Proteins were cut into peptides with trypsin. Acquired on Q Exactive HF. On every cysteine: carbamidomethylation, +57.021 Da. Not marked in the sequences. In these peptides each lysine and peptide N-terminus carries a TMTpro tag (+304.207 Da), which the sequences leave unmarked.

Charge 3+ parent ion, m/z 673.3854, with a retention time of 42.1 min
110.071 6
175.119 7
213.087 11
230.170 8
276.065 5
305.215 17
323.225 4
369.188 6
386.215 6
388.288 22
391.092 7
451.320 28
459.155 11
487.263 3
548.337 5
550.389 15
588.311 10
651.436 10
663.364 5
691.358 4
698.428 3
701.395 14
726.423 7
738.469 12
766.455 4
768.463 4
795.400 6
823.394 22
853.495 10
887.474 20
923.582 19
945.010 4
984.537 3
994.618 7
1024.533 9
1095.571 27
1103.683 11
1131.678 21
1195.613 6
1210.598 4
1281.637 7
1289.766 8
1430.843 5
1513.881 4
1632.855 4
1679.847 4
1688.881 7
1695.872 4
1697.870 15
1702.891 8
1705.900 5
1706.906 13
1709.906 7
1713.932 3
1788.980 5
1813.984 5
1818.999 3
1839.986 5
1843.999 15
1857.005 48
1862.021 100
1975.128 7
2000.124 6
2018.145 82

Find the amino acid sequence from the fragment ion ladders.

Taking the precursor at m/z 673.3854 with its charge of 3+, we get a neutral mass of 2017.134 Da.

y ladder as read from the C-terminus, with water plus a proton (19.018) as the base:
y1 175.119: +156.101 = R
y3 386.215: +211.096 = a gap (could be N + P, in either order)
y4 487.263: +101.048 = T
y5 588.311: +101.048 = T
y6 701.395: +113.084 = L/I
y7 887.474: +186.079 = W
y8 1024.533: +137.059 = H
y9 1095.571: +71.038 = A
y10 1210.598: +115.027 = D
y11 1281.637: +71.039 = A
Spacing between the final y ion and MH+: 736.50 = K(+304.21) with the terminal +304.21

We read the b series from the N-terminus, starting from a proton (1.007):
b(n) 923.582: +922.575 = a gap (could be K(+304.21) + W, after taking off the terminal +304.21, in either order)
b(n) 994.618: +71.036 = A
b(n) 1131.678: +137.060 = H
b(n) 1430.843: +299.165 = a gap (could be L/I + W, in either order)

These steps get as far as KADAHWLTT[211.096]R, leaving the gaps open. Mass does not tell L from I, so L stands for either.

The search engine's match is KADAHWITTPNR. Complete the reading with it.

PN weighs 211.096, for the gap of 211.096.
Whole peptide: calculated 2017.135 Da, measured 2017.134.

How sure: secure, 99%
Matched peaks: 110.071 -> immonium H, 175.119 -> y1, 305.215 -> tag ion, 369.188 -> y3-17, 386.215 -> y3, 487.263 -> y4, 588.311 -> y5, 701.395 -> y6, 766.455 -> b8^2, 887.474 -> y7, 923.582 -> b3, 994.618 -> b4, 1024.533 -> y8, 1095.571 -> y9, 1103.683 -> a5, 1131.678 -> b5, 1210.598 -> y10, 1281.637 -> y11, 1430.843 -> b7, 1513.881 -> b8-18, 2018.145 -> precursor